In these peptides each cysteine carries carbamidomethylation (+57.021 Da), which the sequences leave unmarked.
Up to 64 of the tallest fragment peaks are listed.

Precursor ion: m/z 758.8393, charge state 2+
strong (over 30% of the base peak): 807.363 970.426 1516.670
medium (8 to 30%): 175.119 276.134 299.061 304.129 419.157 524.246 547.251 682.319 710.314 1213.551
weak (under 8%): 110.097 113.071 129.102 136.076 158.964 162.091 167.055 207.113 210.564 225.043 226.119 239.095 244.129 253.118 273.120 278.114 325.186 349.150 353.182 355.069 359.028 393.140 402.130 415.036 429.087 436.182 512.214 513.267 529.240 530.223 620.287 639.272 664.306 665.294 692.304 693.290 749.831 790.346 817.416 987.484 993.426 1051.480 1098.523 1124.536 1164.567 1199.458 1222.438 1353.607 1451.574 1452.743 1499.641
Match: (+26)-YNDKYPADYADR
P(correct): 0.85
Precursor error: +0.7 ppm
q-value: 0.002
Species: Nitrososphaera viennensis
Neutral mass: 1515.664 Da
Residues whose order the peaks leave open: Y9-D11
Labelled peaks:
807.363,b6
970.426,y8
1516.670,parent
710.314,b5
524.246,y4
419.157,b3
175.119,y1
304.129,b2
547.251,b4
276.134,a2
1213.551,y10
682.319,a5
136.076,Imm-Y
530.223,b4-NH3
692.304,b5-H2O
162.091,a1
1098.523,y9
639.272,y5
693.290,b5-NH3
244.129,int. DK
790.346,b6-NH3
993.426,b8
402.130,b3-NH3
529.240,b4-H2O
749.831,parent-H2O++
664.306,y11++
273.120,y2-NH3

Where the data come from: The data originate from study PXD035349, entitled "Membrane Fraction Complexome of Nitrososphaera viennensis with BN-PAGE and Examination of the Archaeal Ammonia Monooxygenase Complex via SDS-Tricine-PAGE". Sample origin: Nitrososphaera viennensis EN76. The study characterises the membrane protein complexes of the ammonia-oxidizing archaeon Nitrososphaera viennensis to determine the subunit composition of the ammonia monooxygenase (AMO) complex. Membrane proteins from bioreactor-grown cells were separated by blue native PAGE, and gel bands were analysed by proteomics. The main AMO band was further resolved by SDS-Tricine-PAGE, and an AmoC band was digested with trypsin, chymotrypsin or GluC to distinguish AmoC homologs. Conditions of this sample: strain: EN76; material: membrane fraction; medium: freshwater medium with ammonium chloride and pyruvate; setting: continuous bioreactor culture; extract: n-dodecyl-beta-D-maltoside solubilised membrane proteins, gel bands. Digestion protease: trypsin. Data acquired on Q Exactive HF. Processing: isotope clusters collapsed and converted to charge 1; other peaks left as measured.